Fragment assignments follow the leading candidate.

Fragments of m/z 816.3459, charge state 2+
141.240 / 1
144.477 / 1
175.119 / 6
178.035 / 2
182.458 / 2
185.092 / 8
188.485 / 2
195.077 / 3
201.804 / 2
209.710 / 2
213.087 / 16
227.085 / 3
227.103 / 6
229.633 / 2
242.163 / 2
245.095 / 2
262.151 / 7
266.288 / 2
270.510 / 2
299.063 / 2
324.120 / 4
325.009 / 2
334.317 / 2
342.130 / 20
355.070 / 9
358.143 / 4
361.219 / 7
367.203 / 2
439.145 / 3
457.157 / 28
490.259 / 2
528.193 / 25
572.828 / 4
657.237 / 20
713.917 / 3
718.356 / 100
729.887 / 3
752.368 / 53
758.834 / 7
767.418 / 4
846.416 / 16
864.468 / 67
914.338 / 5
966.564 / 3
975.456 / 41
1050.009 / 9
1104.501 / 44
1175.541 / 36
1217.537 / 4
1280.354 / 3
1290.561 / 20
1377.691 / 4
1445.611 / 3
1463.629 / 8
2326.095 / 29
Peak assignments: 175.119 = y1 +R, 262.151 = y2 +S, 361.219 = y3 +V, 490.259 = y4 +E, 718.356 = y6 +PM, 846.416 = y7 +Q, 975.456 = y8 +E, 1104.501 = y9 +E, 1175.541 = y10 +A, 1290.561 = y11 +D, 758.834 = y13 2+ +PE, 213.087 = b2 +DP, 342.130 = b3 +E, 457.157 = b4 +D, 528.193 = b5 +A, 657.237 = b6 +E, 914.338 = b8 +EQ, 195.077 = b2-H2O, 324.120 = b3-H2O, 439.145 = b4-H2O, 185.092 = a2, 227.103 = internal-PE, 358.143 = internal-PME
Peptide: DPEDAEEQPMEVSR
Match confidence: 0.99
Mods: none
Monoisotopic mass: 1630.6781 Da
Mass error: -0.5 ppm
Share of listed intensity explained: 64%
Cleavages seen: 12 of 13
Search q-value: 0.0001
Protein match: Condensin-2 complex subunit H2 (Ncaph2, Q8BSP2)
Protein's organism: Mus musculus
Neutral mass: 1630.677 Da

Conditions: The sample analysed here came from Mus musculus. Recorded for this sample: material: RNA pull-down eluate from differentiated neuronal cell lysate; extract: desthiobiotinylated RNA affinity purification. Enzymatic digestion was performed using trypsin. The experiment used Q Exactive HF as its mass spectrometer. The software merged each recognised isotope cluster into one peak at charge 1.